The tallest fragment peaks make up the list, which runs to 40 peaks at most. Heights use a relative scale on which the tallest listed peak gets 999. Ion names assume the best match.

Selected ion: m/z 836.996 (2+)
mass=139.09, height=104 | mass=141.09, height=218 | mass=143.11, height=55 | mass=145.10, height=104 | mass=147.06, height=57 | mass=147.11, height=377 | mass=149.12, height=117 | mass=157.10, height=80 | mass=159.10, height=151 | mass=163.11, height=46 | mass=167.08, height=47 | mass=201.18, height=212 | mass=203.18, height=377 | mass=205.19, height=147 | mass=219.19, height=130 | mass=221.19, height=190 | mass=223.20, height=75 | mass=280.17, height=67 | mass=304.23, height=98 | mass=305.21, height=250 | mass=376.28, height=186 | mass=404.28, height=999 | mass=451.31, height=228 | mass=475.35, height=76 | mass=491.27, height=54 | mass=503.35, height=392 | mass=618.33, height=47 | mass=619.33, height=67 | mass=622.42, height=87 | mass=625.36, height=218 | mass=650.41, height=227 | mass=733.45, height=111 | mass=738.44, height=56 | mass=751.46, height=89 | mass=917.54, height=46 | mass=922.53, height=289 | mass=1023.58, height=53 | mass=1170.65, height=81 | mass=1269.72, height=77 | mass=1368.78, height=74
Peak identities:
- 451.31: y1 +K(+304.21)
- 625.36: y2 +C(+71.04)
- 738.44: y3 +I
- 922.53: y5 +PS
- 1023.58: y6 +T
- 1170.65: y7 +F
- 1269.72: y8 +V
- 404.28: b1 +(+304.21)-V
- 503.35: b2 +V
- 650.41: b3 +F
- 751.46: b4 +T
- 733.45: b4-H2O
- 917.54: b6-H2O
- 376.28: a1
- 475.35: a2
- 622.42: a3
Putative peptide: (+304.21)-VVFTPSIC(+71.04)K(+304.21)
How sure: fairly confident, 90%
Calculated monoisotopic mass: 1671.9843 Da | Explained intensity: 51% | Order not fixed by the main ion series: P5-S6

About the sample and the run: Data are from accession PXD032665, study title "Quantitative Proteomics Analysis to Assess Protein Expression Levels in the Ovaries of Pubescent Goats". The sample was taken from Capra hircus. Sample details: strain: Anhui white goat; material: ovary; itraq mix: prepubertal and pubertal ovaries. For digestion, trypsin was used. Measured on Q Exactive HF.